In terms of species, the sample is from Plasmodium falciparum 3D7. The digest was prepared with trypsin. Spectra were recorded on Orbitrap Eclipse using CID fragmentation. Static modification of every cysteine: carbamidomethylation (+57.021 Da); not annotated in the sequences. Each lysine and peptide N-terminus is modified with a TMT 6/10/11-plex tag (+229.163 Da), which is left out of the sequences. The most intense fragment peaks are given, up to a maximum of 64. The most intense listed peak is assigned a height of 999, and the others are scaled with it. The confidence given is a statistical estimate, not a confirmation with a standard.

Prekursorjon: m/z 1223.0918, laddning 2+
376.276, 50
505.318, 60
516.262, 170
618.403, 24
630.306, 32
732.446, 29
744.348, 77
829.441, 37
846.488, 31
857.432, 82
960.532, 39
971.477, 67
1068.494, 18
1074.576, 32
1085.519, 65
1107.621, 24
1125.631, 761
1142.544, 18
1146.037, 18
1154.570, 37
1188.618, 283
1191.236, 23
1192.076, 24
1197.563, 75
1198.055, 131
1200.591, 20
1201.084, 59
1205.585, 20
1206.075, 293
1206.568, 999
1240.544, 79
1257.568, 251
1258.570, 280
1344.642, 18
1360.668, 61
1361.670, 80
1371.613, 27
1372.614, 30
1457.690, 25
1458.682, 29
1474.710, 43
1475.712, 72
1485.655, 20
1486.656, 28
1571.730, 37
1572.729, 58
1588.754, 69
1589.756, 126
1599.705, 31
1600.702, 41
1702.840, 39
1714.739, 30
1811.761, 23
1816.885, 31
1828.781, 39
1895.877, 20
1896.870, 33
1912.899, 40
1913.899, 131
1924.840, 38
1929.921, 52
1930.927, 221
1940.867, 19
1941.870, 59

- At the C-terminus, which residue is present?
  K, that is, lysine.

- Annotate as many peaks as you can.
  - 1188.618: y8
- 1258.570: b10 iso1
- 1257.568: b10
- 516.262: b3
- 1589.756: y12 iso1
- 857.432: b6
- 1361.670: y10 iso1
- 1240.544: b10-NH3
- 744.348: b5
- 1475.712: y11 iso1
- 1588.754: y12
- 971.477: b7
- 1085.519: b8
- 1360.668: y10
- 505.318: y2
- 1572.729: y12-NH3 iso1
- 1929.921: y15
- 376.276: y1
- 1474.710: y11
- 1600.702: b13 iso1
- 1912.899: y15-NH3
- 960.532: y6
- 829.441: a6
- 1571.730: y12-NH3
- 1074.576: y7
- 630.306: b4
- 846.488: y5
- 1599.705: b13
- 1372.614: b11 iso1
- 1458.682: y11-NH3 iso1
- 732.446: y4
- 1486.656: b12 iso1
- 1371.613: b11
- 1457.690: y11-NH3
- 618.403: y3
- 1485.655: b12
- 1940.867: b16
- 1068.494: b8-NH3
- 1142.544: b9

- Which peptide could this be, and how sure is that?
  NGDNNINNGDNNNNNIEK
Conf.: 99%